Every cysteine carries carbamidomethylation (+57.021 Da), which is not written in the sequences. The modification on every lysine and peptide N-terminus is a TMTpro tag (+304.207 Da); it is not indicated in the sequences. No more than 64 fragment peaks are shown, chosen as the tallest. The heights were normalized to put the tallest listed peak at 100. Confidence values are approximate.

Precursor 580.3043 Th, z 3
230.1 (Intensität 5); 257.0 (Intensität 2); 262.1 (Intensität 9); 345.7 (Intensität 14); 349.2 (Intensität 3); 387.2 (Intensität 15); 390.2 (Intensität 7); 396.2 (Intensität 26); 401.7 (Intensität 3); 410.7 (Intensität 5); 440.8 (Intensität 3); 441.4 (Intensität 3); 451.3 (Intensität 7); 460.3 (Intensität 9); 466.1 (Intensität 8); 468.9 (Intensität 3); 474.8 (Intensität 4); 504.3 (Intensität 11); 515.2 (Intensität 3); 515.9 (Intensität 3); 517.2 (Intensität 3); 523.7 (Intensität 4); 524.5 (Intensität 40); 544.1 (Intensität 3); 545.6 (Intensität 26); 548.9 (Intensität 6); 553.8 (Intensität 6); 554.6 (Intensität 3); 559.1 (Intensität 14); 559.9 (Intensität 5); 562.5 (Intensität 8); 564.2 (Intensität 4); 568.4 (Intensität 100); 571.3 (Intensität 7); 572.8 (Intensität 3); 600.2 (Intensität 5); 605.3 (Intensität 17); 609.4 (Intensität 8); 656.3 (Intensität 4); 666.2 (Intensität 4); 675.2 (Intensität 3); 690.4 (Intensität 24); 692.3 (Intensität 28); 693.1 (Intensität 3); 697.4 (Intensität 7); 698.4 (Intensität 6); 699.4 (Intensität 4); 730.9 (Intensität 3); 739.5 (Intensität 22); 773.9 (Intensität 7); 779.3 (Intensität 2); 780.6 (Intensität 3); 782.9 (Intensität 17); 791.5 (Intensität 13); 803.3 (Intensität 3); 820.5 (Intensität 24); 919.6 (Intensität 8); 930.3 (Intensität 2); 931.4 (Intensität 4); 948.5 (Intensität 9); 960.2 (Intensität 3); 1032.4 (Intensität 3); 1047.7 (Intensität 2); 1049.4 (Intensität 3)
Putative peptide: GSQITQQSTNQSR (secure, 99%)
PTMs: only the fixed ones; Calculated mass: 1737.8930 Da; Mass error: -1.1 ppm; Bonds covered: 9 of 12; Species: Mus musculus; Observed mass: 1737.891 Da
Interpreted peaks: 262.1 is y2, 390.2 is y3, 504.3 is y4, 605.3 is y5, 692.3 is y6, 820.5 is y7, 410.7 is y7(2+), 948.5 is y8, 474.8 is y8(2+), 1049.4 is y9, 690.4 is b4, 345.7 is b4(2+), 791.5 is b5, 396.2 is b5(2+), 919.6 is b6, 460.3 is b6(2+), 524.5 is b7(2+), 739.5 is b11(2+), 782.9 is b12(2+), 609.4 is b9-H2O(2+)

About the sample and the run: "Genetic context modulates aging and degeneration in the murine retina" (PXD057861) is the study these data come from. Sample source (organism): Mus musculus. Experimental condition: material: retina; mixed conditions: nine mouse strains at 4, 12 and 18 months, both sexes, plus pooled carrier channel. Digestion protease: trypsin. Mass spectrometer: Orbitrap Eclipse. Fragmentation method: CID. Fragment masses are of low resolution, good to about 0.5 m/z.